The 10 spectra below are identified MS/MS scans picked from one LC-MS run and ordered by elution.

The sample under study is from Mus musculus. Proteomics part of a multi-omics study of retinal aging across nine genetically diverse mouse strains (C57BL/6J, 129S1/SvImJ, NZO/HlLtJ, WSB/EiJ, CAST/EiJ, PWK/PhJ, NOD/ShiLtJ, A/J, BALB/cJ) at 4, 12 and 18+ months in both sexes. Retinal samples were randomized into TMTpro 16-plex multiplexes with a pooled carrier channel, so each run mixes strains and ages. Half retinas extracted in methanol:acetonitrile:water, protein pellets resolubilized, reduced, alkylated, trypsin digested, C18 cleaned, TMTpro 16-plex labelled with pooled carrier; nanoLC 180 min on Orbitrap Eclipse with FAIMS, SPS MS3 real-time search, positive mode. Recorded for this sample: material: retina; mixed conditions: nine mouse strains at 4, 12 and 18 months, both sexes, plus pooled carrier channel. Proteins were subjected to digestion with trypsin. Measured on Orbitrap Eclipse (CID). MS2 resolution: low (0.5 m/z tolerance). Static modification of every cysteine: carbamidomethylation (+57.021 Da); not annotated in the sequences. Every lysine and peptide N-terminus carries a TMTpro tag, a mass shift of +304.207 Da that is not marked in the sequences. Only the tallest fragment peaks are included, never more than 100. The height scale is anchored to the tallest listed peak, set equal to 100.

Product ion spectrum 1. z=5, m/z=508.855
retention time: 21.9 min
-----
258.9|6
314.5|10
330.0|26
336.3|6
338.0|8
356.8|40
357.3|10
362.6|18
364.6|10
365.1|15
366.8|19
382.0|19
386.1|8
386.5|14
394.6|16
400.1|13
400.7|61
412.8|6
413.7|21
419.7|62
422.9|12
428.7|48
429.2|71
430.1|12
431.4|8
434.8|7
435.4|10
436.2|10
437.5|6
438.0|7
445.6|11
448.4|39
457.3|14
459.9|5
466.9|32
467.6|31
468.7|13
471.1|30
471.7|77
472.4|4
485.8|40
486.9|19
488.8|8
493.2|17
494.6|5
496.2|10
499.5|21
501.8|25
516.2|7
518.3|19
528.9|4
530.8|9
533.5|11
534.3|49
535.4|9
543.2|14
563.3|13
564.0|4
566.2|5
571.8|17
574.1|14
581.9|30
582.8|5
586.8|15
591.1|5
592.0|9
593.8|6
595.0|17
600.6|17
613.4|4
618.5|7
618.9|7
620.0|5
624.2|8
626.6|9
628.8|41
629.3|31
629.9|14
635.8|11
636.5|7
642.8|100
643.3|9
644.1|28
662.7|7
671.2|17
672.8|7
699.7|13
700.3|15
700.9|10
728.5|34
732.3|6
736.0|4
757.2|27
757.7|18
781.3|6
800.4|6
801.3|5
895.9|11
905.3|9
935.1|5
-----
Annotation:
- 642.8: y12(2+)
- 429.2: y12(3+)
- 757.2: y16(2+)
- 800.4: y17(2+) +S
- 534.3: y17(3+)
- 471.7: b8(2+)
- 571.8: b11(2+) +SGG
- 628.8: b13(2+) +GG
- 600.6: b12(2+) or b3
- 728.5: b5 or y15(2+)
Potential peptides:
1) AHSAGAAASGGGGPQAQAHGEPHGR: probable
Measured neutral mass: 2539.239 Da; Residues the ladder does not order: A1-A8, P14-R25

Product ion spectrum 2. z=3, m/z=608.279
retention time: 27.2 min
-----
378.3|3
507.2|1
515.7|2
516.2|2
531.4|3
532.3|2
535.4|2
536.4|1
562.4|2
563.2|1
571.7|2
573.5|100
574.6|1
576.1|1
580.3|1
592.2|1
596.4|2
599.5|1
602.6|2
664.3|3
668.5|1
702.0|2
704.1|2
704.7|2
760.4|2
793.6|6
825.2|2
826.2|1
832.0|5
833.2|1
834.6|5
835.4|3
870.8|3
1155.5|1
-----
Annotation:
- 531.4: y4
- 516.2: y8(2+)
- 535.4: b2 +TE
- 664.3: b3 +E
- 793.6: b4 +E
- 704.7: b9(2+)
- 602.6: prec-18(3+)
- 536.4: b2 13C
Potential peptides:
1) TEEECDSHDIQR: secure
Measured neutral mass: 1821.815 Da; Residues the ladder does not order: T1-E2, C5-H8, I10-R12

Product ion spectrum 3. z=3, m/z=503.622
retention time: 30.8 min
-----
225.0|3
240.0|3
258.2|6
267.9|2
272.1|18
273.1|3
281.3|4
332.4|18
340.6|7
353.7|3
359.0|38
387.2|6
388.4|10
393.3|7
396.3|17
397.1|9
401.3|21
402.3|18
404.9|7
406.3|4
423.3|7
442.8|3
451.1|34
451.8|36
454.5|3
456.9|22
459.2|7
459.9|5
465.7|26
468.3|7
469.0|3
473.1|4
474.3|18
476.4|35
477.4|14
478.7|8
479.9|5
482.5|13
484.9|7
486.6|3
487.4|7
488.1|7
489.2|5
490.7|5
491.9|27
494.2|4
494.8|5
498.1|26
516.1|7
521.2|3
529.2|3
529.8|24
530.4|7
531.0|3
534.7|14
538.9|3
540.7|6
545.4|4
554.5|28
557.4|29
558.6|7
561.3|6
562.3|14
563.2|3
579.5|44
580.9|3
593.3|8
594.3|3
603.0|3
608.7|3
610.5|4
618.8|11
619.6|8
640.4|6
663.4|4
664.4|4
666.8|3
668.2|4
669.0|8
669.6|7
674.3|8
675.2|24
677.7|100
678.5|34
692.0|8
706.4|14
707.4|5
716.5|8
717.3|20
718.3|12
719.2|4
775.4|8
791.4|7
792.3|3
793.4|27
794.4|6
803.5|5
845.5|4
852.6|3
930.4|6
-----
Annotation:
- 451.1: y1 +K
- 579.5: y2 +Q
- 716.5: y3 +H
- 359.0: y3(2+)
- 803.5: y4 +S
- 593.3: b2 +CQ
- 706.4: b3 +L
- 793.4: b4 +S
- 930.4: b5 +H
- 465.7: b5(2+)
- 529.8: b6(2+) +Q
- 562.3: y2-17
- 775.4: b4-18
- 388.4: b4-18(2+)
- 456.9: b5-18(2+)
- 563.2: y2-17 13C
- 594.3: b2 13C
- 707.4: b3 13C
- 794.4: b4 13C
Potential peptides:
1) CQLSHQK: secure
Measured neutral mass: 1507.844 Da; Residues the ladder does not order: C1-Q2

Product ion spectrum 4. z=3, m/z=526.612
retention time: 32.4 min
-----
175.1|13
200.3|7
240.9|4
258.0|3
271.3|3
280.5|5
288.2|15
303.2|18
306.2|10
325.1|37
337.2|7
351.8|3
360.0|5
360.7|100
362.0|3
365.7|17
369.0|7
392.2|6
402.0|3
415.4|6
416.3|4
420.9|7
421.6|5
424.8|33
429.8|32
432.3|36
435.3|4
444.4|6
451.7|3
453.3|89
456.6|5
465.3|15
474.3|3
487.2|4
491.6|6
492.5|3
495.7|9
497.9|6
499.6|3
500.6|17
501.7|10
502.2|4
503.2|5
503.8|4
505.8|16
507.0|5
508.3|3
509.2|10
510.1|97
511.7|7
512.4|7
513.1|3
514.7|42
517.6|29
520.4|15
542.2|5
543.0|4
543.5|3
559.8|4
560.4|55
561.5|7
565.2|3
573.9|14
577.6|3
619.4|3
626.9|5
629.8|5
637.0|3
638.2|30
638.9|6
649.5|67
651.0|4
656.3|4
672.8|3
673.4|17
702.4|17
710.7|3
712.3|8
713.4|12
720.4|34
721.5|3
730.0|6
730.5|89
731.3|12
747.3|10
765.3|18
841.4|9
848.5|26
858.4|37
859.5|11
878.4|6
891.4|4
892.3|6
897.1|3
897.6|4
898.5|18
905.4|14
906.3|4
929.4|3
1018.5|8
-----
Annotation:
- 175.1: y1 +R
- 303.2: y2 +Q
- 432.3: y3 +E
- 560.4: y4 +Q
- 673.4: y5 +L
- 730.5: y6 +G
- 365.7: y6(2+)
- 858.4: y7 +Q
- 429.8: y7(2+)
- 465.3: y8(2+) +A
- 392.2: b1 +S
- 520.4: b2 +Q
- 649.5: b3 +E
- 720.4: b4 +A
- 360.7: b4(2+)
- 848.5: b5 +Q
- 424.8: b5(2+)
- 905.4: b6 +G
- 453.3: b6(2+)
- 1018.5: b7 +L
- 510.1: b7(2+)
- 573.9: b8(2+) +Q
- 638.2: b9(2+) +E
- 702.4: b10(2+) or b4-18
- 561.5: y4 13C
- 721.5: b4 13C
- 731.3: y6 13C
- 859.5: y7 13C
- 906.3: b6 13C
Potential peptides:
1) SQEAQGLQEQR: secure
Measured neutral mass: 1576.814 Da; Residues the ladder does not order: none

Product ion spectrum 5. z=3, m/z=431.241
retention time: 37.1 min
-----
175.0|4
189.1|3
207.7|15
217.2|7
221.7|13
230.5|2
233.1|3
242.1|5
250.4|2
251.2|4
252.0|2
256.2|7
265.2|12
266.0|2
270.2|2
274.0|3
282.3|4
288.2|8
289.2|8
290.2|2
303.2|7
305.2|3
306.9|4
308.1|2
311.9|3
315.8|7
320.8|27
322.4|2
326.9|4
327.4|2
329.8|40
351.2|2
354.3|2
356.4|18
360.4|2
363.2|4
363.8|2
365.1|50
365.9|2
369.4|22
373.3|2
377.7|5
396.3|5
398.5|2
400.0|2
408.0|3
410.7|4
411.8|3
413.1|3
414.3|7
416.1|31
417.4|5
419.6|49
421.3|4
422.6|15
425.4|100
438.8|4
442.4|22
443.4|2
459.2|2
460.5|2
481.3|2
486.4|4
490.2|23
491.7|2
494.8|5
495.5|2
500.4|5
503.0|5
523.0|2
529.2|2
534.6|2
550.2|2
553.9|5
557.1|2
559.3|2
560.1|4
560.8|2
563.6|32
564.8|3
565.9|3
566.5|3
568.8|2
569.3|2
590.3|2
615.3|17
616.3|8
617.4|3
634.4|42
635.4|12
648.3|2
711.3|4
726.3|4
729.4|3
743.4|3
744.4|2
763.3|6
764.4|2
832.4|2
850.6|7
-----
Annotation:
- 303.2: y2 +QR
- 416.1: y3 +L
- 563.6: y4 +F
- 634.4: y5 +A
- 850.6: y7 +SE
- 442.4: b1 +H
- 221.7: b1(2+)
- 265.2: b2(2+) +S
- 329.8: b3(2+) +E
- 729.4: b4 +A
- 365.1: b4(2+)
- 356.4: b4-18(2+)
- 425.4: prec-18(3+)
- 443.4: b1 13C
- 635.4: y5 13C
Potential peptides:
1) HSEAFLQR: secure
Measured neutral mass: 1290.701 Da; Residues the ladder does not order: Q7-R8

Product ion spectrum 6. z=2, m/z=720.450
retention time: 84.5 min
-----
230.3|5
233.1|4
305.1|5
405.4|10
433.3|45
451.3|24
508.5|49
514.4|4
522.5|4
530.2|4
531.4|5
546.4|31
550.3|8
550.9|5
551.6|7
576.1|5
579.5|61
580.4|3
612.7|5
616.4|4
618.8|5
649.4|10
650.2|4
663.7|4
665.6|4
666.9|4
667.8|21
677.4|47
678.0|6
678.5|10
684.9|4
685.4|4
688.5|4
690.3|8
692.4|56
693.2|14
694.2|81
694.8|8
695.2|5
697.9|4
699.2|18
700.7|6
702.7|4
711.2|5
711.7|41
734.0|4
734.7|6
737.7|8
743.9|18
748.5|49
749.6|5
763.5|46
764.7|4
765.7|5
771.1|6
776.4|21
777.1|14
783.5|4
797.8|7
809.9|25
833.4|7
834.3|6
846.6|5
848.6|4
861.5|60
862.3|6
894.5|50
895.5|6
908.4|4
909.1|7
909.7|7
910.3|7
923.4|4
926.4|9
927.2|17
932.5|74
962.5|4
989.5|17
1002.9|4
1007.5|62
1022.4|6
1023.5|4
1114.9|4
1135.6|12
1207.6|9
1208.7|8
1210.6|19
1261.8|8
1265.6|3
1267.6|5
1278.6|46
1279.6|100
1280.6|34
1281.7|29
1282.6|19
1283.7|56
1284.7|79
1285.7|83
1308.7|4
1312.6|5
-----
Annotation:
- 451.3: y1 +K
- 508.5: y2 +G
- 579.5: y3 +A
- 692.4: y4 +L
- 763.5: y5 +A
- 894.5: y6 +M
- 1007.5: y7 +L
- 433.3: b1 +Q
- 546.4: b2 +L
- 677.4: b3 +M
- 748.5: b4 +A
- 861.5: b5 +L
- 932.5: b6 +A
- 989.5: b7 +G
- 405.4: a1
- 649.4: a3
- 711.7: prec-18(2+)
- 580.4: y3 13C
- 693.2: y4 13C
- 749.6: b4 13C
- 895.5: y6 13C
Potential peptides:
1) QLMALAGK: secure
Measured neutral mass: 1438.885 Da; Residues the ladder does not order: none

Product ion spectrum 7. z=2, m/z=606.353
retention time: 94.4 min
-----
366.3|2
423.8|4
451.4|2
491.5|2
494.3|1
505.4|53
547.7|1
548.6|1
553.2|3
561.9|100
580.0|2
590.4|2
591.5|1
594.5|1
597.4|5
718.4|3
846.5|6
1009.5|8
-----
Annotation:
- 366.3: y3 +YLA
- 590.4: b3 +TAL
- 846.5: b5 +QQ
- 1009.5: b6 +Y
- 597.4: prec-18(2+)
Potential peptides:
1) TALQQYLA: probable
Measured neutral mass: 1210.691 Da; Residues the ladder does not order: T1-L3, L7-A8

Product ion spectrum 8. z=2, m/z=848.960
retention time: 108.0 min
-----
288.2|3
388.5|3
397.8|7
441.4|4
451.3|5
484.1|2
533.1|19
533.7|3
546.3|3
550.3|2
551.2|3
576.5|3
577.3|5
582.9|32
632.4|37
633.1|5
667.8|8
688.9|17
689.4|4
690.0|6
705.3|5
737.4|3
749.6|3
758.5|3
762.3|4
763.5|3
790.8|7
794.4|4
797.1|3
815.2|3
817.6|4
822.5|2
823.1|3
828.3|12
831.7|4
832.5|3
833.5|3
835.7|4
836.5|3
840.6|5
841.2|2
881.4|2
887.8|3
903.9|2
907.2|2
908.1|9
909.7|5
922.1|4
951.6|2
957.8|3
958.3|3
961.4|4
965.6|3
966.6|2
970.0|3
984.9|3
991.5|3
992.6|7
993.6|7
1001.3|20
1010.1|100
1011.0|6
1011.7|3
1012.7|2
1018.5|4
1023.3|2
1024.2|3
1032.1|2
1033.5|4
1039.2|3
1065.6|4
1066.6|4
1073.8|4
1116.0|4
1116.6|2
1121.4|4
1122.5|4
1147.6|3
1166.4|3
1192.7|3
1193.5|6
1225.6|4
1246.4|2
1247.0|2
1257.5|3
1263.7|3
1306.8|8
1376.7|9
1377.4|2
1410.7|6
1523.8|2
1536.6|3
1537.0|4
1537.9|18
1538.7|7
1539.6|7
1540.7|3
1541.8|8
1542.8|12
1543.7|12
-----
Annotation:
- 288.2: y2 +LR
- 546.3: y4 +EE
- 992.6: y8
- 1192.7: y10 +AE
- 576.5: b3 +SLA
- 705.3: b4 +E
- 762.3: b5 +G
Potential peptides:
1) SLAEGFLEEELR: probable
Measured neutral mass: 1695.905 Da; Residues the ladder does not order: S1-L2, F6-E8, L11-R12

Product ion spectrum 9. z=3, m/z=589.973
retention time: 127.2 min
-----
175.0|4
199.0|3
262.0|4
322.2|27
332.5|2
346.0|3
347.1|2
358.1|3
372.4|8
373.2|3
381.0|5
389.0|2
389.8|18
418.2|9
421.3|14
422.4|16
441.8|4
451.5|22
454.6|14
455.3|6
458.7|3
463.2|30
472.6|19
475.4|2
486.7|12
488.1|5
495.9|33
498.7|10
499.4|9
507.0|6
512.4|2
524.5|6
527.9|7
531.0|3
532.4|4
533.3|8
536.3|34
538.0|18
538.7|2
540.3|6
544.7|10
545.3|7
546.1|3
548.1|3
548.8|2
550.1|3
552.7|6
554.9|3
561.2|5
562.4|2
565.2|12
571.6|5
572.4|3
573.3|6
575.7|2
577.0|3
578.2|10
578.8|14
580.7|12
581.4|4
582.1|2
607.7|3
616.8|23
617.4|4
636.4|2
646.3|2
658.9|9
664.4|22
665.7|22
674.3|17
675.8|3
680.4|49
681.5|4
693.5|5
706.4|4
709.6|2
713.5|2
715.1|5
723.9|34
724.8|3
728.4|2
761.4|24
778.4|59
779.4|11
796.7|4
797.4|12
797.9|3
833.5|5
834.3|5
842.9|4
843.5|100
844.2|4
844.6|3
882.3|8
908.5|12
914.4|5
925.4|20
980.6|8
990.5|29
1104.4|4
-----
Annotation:
- 322.2: y2 +FR
- 421.3: y3 +V
- 536.3: y4 +D
- 664.4: y5 +Q
- 778.4: y6 +N
- 389.8: y6(2+)
- 925.4: y7 +F
- 463.2: y7(2+)
- 544.7: y8(2+) +Y
- 675.8: y10(2+) +FD
- 418.2: b1 +L
- 680.4: b3 +FD
- 843.5: b4 +Y
- 422.4: b4(2+)
- 990.5: b5 +F
- 495.9: b5(2+)
- 616.8: b7(2+) +NQ
- 674.3: b8(2+) +D
- 723.9: b9(2+) +V
- 797.4: b10(2+) +F
- 761.4: y6-17
- 908.5: y7-17
- 681.5: b3 13C
- 779.4: y6 13C
Potential peptides:
1) LFDYFNQDVFR: secure
Measured neutral mass: 1766.897 Da; Residues the ladder does not order: F2-D3

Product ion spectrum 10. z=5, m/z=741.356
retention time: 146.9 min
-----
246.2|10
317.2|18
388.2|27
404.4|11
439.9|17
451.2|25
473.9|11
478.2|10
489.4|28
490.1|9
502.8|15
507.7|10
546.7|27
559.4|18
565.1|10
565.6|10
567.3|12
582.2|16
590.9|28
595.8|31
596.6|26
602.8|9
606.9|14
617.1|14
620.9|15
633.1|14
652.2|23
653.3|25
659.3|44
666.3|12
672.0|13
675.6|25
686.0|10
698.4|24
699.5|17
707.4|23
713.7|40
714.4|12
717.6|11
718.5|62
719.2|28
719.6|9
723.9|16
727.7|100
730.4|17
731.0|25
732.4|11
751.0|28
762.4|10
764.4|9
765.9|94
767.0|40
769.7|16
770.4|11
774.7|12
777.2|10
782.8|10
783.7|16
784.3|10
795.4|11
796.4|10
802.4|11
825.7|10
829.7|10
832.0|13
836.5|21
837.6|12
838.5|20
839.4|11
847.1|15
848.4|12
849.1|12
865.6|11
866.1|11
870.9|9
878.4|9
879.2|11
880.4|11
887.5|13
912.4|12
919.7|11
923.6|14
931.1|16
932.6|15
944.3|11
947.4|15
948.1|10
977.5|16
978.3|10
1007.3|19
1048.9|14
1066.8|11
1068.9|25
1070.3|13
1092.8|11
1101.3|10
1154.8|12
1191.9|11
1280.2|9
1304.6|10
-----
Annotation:
- 246.2: y2 +AR
- 317.2: y3 +A
- 388.2: y4 +A
- 617.1: y7 +GAT
- 732.4: y8 +D
- 727.7: y15(2+)
- 848.4: y17(2+) +EL
- 404.4: b1 +V
- 878.4: b5
- 977.5: b6 +V
- 595.8: b8(2+) +NV
- 765.9: b11(2+) +LNI
- 714.4: y8-18
- 489.4: y5 or b6(2+)
- 978.3: b6 13C
Potential peptides:
1) VTEMLVNVLNICSDDELGSEEDGFDGATAAAR: secure
Measured neutral mass: 3701.744 Da; Residues the ladder does not order: T2-L5, N7-V8, L9-I11, C12-D15, E16-L17, G18-F24, G26-T28, A31-R32